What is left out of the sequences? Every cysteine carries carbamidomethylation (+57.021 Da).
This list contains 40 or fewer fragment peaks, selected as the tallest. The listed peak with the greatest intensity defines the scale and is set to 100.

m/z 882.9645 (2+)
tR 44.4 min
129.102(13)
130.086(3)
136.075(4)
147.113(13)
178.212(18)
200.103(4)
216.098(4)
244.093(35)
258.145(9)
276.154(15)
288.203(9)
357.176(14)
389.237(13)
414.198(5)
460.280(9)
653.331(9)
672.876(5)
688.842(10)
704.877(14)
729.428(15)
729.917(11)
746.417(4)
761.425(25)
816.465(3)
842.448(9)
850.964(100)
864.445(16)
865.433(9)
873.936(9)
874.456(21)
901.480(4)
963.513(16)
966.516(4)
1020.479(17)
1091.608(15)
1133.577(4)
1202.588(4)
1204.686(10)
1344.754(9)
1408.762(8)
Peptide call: NEIGM(ox)LKVEFQALEK
ID confidence: firm, 99%
Mods: oxidation on M5
Monoisotopic mass: 1763.9128 Da
Explained intensity: 81%
Bonds covered: 11 of 14
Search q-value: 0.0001
Order not fixed by the main ion series: N1-E2, E9-Q11
Marked peaks:
ion	m/z
y(1)	147.113
y(2)	276.154
y(3)	389.237
y(4)	460.280
y(7)	864.445
y(8)	963.513
y(9)	1091.608
y(10)	1204.686
y(12)	1408.762
y(12)(2+)	704.877
y(13)(2+)	761.425
b(2)	244.093
b(3)	357.176
b(4)	414.198
b(8)	901.480
b(11)(2+)	653.331
b(12)(2+)	688.842
y(1)-H2O	129.102
y(1)-NH3	130.086
y(2)-H2O	258.145
y(12)-CH4SO	1344.754
y(12)-CH4SO(2+)	672.876
y(13)-CH4SO(2+)	729.428
b(9)-CH4SO	966.516
a(2)	216.098
parent-CH4SO(2+)	850.964
parent-NH3(2+)	874.456
internal QA	200.103

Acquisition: Experimental condition: run type: standard; material: synthetic tryptic peptide pool. Setup: Orbitrap Fusion ETD, HCD. Material: synthetic peptides.